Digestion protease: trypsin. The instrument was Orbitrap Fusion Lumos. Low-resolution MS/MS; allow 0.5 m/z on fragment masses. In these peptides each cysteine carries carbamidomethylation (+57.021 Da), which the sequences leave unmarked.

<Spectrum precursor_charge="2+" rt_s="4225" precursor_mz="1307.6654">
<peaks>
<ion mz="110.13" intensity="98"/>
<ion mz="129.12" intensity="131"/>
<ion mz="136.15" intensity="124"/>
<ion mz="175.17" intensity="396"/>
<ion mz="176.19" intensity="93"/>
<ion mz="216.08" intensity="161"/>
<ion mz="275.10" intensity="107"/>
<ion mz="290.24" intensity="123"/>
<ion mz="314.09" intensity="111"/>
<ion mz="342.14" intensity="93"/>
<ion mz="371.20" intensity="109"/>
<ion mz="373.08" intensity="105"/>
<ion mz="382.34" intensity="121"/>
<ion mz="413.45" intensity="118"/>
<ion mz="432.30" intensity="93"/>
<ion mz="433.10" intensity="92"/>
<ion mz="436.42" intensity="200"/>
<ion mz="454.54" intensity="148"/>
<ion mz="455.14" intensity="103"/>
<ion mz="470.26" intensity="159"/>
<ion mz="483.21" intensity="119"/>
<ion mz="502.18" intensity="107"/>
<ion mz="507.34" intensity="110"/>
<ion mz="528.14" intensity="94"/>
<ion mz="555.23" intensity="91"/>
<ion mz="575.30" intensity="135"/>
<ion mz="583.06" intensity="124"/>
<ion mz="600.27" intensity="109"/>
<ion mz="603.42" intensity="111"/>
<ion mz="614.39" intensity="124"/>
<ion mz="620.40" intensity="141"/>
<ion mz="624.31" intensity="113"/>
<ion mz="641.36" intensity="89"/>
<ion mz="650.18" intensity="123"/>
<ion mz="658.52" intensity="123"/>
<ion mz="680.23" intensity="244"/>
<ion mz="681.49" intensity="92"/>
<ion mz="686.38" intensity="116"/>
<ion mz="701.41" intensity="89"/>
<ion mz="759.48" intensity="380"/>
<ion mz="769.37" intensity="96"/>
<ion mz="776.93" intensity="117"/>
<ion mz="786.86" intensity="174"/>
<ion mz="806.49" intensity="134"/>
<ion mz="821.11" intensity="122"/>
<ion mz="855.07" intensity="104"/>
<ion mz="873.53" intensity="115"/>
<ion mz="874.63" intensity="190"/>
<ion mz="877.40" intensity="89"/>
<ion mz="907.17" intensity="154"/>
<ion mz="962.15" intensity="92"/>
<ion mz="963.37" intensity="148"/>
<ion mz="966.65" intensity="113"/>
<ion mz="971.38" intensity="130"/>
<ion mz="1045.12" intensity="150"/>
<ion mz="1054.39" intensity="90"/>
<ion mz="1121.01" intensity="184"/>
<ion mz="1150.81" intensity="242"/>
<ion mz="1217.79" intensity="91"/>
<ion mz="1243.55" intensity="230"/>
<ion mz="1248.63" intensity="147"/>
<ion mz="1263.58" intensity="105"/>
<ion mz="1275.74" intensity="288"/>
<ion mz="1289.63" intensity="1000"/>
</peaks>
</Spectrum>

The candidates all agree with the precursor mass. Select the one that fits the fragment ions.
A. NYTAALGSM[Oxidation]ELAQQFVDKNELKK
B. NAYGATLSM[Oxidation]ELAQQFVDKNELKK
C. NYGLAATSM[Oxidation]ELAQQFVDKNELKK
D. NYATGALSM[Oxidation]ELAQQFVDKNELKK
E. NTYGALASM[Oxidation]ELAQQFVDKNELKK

E, sequence NTYGALASM[Oxidation]ELAQQFVDKNELKK. The counts of b and y ions that match are 7 for A, 7 for B, 7 for C, 8 for D and 11 for E.

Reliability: very strong, 99%
Fragment matches:
- 275.10: y2
- 759.48: y6
- 874.63: y7
- 1248.63: y10
- 216.08: b2
- 436.42: b4
- 507.34: b5
- 620.40: b6
- 1054.39: b10
- 129.12: y1-H2O
- 614.39: y5-NH3
- 603.42: b6-NH3
- 136.15: immonium Y